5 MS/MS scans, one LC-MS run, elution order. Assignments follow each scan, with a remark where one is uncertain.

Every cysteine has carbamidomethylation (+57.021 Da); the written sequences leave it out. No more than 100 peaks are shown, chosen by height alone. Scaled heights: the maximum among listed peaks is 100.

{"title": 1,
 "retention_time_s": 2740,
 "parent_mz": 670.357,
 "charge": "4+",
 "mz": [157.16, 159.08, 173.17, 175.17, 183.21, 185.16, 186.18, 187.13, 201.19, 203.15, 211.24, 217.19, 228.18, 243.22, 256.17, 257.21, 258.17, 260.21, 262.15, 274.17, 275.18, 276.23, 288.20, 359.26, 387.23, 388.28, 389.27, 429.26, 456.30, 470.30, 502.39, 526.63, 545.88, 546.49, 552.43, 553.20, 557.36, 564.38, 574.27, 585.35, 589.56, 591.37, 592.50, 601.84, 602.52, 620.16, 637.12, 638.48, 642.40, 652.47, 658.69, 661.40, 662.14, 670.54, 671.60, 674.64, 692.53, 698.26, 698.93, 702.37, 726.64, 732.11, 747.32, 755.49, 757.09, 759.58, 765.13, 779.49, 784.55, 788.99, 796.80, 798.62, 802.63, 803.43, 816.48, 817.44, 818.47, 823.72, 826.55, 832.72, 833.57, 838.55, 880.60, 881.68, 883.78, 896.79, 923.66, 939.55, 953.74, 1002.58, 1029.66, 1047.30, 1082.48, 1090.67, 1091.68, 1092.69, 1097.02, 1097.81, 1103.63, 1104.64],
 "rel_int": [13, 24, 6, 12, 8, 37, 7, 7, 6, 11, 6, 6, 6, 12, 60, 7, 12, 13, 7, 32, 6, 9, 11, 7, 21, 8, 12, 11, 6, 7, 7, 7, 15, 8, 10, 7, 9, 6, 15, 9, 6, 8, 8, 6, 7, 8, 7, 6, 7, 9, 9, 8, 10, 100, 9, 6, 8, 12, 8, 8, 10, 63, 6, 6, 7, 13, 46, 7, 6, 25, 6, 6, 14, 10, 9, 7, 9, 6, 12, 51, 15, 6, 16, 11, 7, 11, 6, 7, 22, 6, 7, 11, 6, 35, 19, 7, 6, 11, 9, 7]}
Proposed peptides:
  DSALVTWNKPHD[Dehydrated]GGKPITNYILEK [80%]
  something else [20%]
Assigned peaks:
y2	276.23
y3	389.27
y4	502.39
y6	779.49
y7	880.60
y9	1090.67
y15 2+	832.72
y16 2+	896.79
y17 2+	953.74
y19 3+	732.11
y20 3+	765.13
b2	203.15
b3	274.17
b4	387.23
b13 2+	702.37
y2-H2O	258.17
b3-H2O	256.17
imm. W	159.08
b4 isotope	388.28
y7 isotope	881.68
y9 isotope	1091.68

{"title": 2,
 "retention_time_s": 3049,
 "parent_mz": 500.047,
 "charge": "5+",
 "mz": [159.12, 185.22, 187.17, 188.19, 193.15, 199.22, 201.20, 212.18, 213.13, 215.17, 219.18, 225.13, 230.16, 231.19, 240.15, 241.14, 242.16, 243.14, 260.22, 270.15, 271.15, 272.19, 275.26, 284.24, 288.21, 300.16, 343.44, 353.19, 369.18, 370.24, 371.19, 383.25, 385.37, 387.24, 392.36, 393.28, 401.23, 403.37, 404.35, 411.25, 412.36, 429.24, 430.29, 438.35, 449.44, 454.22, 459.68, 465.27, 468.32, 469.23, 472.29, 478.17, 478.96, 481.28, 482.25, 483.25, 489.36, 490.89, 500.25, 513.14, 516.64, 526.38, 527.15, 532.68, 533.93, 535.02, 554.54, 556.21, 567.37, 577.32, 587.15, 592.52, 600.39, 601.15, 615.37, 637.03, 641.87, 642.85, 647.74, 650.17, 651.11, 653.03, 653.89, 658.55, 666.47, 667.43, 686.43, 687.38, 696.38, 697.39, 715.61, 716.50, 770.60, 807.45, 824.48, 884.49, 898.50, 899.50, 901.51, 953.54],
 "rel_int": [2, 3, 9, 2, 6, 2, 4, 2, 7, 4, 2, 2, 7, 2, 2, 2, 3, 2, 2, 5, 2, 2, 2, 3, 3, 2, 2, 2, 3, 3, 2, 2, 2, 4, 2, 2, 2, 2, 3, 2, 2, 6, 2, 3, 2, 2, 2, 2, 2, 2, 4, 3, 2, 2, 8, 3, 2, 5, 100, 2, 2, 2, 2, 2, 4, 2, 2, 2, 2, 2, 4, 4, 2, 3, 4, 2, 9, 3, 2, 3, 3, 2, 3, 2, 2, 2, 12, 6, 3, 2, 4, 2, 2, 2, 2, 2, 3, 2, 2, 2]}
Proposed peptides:
  LQQFFN[Deamidated]HHMFVLEQEEYKK [55%]
  LQQ[Deamidated]FFNHHMFVLEQEEYKK [25%]
  LQ[Deamidated]QFFNHHMFVLEQEEYKK [10%]
Assigned peaks, taking the likeliest candidate:
y2	275.26
y3	438.35
y4	567.37
y5	696.38
y6	824.48
y7	953.54
y8 2+	533.93
y11 3+	482.25
b2	242.16
b10 2+	666.47
b11 2+	715.61
y5 isotope	697.39

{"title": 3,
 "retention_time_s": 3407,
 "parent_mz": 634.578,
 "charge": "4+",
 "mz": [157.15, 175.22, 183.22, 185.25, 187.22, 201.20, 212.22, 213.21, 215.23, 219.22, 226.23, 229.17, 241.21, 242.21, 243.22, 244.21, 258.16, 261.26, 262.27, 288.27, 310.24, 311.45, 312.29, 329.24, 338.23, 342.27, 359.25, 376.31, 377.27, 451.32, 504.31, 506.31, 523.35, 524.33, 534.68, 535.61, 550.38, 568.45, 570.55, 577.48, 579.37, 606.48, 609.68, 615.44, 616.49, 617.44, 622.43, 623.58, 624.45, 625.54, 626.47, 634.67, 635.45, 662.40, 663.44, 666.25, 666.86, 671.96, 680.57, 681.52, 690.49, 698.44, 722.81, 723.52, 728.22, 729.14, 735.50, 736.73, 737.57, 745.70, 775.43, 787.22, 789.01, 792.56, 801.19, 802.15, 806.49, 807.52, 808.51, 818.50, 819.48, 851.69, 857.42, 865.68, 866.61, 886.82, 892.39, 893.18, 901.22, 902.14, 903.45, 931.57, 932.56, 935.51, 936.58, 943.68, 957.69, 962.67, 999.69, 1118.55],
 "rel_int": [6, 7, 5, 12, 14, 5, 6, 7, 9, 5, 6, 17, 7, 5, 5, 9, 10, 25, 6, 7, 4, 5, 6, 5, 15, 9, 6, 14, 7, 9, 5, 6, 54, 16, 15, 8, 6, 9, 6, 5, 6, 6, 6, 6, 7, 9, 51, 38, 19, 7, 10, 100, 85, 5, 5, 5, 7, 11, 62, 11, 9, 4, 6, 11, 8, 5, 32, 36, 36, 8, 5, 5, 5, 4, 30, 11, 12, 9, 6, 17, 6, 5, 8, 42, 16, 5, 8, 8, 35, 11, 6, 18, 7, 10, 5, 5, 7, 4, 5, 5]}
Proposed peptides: unidentified

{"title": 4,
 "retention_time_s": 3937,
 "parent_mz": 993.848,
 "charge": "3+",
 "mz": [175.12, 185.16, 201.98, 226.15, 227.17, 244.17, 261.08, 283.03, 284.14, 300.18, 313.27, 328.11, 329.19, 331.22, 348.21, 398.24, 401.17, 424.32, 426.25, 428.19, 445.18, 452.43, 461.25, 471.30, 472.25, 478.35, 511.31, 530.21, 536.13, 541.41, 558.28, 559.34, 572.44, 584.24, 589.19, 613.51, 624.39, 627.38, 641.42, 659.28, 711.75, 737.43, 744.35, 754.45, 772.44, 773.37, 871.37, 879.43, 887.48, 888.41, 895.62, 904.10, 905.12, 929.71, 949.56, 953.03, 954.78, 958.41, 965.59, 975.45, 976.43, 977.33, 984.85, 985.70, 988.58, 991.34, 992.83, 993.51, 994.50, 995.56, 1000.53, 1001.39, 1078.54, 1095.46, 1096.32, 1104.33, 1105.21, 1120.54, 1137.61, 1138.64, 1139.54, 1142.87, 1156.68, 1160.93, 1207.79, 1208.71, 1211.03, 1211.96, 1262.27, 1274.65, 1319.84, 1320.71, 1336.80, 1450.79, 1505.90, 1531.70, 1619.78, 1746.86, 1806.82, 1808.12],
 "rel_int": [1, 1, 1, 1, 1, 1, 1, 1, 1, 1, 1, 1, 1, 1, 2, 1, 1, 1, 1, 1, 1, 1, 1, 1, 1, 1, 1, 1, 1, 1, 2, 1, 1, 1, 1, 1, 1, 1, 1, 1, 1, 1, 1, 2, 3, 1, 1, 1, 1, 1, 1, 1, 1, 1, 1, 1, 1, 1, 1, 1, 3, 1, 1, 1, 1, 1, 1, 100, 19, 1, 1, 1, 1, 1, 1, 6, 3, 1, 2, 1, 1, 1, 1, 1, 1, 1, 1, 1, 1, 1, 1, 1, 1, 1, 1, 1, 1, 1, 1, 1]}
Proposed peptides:
  DKSNITIPSDTPEMLQAHINALQISNK isolated at M+1 [80%]
  something else [20%]
Assigned peaks:
y2	261.08
y3	348.21
y4	461.25
y5	589.19
y8	887.48
y9	1000.53
y10	1137.61
y11	1208.71
y12	1336.80
y16	1806.82
y16 2+	904.10
y17 2+	954.78
y20 2+	1104.33
y21 2+	1160.93
y22 2+	1211.03
b2	244.17
b3	331.22
b4	445.18
b5	558.28
b6	659.28
b7	772.44
b21 2+	1139.54
y10-NH3	1120.54
b2-H2O	226.15
b4-NH3	428.19
a5	530.21
b5 isotope	559.34
b7 isotope	773.37
y8 isotope	888.41
y9 isotope	1001.39
y10 isotope	1138.64

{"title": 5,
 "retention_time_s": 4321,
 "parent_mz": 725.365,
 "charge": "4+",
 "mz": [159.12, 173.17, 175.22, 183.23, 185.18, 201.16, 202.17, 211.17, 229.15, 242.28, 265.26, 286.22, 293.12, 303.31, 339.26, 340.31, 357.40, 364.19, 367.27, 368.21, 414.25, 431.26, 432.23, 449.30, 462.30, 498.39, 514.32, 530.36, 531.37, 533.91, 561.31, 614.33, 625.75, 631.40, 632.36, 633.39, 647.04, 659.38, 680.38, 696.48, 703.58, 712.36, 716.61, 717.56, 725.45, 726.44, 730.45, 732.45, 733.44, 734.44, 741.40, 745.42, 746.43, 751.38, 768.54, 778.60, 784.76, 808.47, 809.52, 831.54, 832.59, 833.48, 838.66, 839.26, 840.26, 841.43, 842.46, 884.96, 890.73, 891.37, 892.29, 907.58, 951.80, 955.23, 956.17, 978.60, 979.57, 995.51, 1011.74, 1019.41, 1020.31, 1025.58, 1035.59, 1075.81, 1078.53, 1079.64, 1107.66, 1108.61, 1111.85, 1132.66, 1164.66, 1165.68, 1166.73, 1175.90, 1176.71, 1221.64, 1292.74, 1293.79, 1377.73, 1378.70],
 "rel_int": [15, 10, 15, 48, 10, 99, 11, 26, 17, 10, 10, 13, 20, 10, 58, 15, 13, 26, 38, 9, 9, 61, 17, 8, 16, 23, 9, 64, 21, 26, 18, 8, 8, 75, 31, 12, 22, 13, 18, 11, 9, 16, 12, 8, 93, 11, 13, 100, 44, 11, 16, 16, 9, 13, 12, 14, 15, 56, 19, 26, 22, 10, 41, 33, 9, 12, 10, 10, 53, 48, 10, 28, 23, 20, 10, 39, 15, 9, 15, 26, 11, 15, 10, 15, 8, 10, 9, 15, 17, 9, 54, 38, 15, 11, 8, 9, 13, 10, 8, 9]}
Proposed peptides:
  EVGVYEALKDDSWLKGEFVTTVQQR isolated at M+1 [35%]
  something else [65%]
Assigned peaks:
y1	175.22
y2	303.31
y3	431.26
y4	530.36
y5	631.40
y6	732.45
y7	831.54
y8	978.60
y9	1107.66
y10	1164.66
y11	1292.74
y11 2+	647.04
y12 2+	703.58
y16 2+	955.23
y17 2+	1019.41
y18 2+	1075.81
y21 3+	838.66
y23 3+	890.73
b2	229.15
b3	286.22
b6 2+	339.26
y3-NH3	414.25
b2-H2O	211.17
b6-H2O	659.38
a2	201.16
y20 2+ or b21-H2O 2+	1175.90
imm. W	159.12
y3 isotope	432.23
y4 isotope	531.37
y5 isotope	632.36
y6 isotope	733.44
y8 isotope	979.57
y10 isotope	1165.68
y11 isotope	1293.79

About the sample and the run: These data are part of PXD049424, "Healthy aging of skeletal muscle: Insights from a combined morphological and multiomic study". Source species: Homo sapiens. Cryosections lysed in SDS buffer with sonication, reduced (TCEP), alkylated (IAA), S-Trap trypsin digestion; nano-LC C18 120 min gradient, DIA acquisition on Orbitrap with iRT standards; MaxQuant library-based LFQ. Protease: trypsin. Instrument and fragmentation method: Orbitrap Fusion Lumos, HCD. The fragment scans are low resolution (about ±0.5 m/z).